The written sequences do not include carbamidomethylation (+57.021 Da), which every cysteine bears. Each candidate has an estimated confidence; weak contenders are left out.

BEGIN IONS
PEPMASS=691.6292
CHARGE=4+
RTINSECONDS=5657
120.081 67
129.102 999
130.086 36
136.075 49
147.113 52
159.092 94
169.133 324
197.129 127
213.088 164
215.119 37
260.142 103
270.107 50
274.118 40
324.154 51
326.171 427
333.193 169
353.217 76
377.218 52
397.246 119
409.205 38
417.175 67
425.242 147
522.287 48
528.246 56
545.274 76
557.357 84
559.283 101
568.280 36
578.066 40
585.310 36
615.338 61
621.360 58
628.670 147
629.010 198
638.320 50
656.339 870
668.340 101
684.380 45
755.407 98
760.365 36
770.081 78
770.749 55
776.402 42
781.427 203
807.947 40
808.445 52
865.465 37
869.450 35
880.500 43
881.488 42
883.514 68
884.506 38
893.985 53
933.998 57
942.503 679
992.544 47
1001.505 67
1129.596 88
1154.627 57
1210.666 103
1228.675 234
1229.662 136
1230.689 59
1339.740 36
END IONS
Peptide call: MKPVPDLVPGN(deam)FKSQLQKVPPEWK
Estimated confidence: medium
Runners-up: MKPVPDLVPGNFKSQ(deam)LQKVPPEWK [very low]; MKPVPDLVPGNFKSQLQ(deam)KVPPEWK [very low]
Localization is not certain.
Species: Homo sapiens
Fragment annotation, assuming the first:
147.113: y1
333.193: y2
559.283: y4
656.339: y5
755.407: y6
883.514: y7
1339.740: y11
807.947: y13 2+
865.465: y14 2+
893.985: y15 2+
942.503: y16 2+
628.670: y16 3+
1154.627: y20 2+
770.081: y20 3+
260.142: b2
668.340: b6
781.427: b7
880.500: b8
129.102: y1-H2O
130.086: y1-NH3
638.320: y5-H2O
933.998: y16-NH3 2+
169.133: int(PV-CO)
197.129: int(PV)
213.088: int(PD)
270.107: int(PGN(deam))
324.154: int(PPE)
326.171: int(PDL)
409.205: int(PVPD)
417.175: int(PGN(deam)F)
425.242: int(VPDL)
545.274: int(PGN(deam)FK)
621.360: int(PVPDLV)
120.081: imm F
159.092: imm W
629.010: y16 3+ iso1
808.445: y13 2+ iso1

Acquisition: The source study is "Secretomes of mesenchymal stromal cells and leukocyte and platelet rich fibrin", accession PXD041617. The sample originates from Homo sapiens. Sample conditions: material: L-PRF conditioned medium; extract: conditioned medium, 3 kDa ultrafiltration. Proteolysis was carried out with trypsin. Run on LTQ Orbitrap Elite, fragmented with HCD.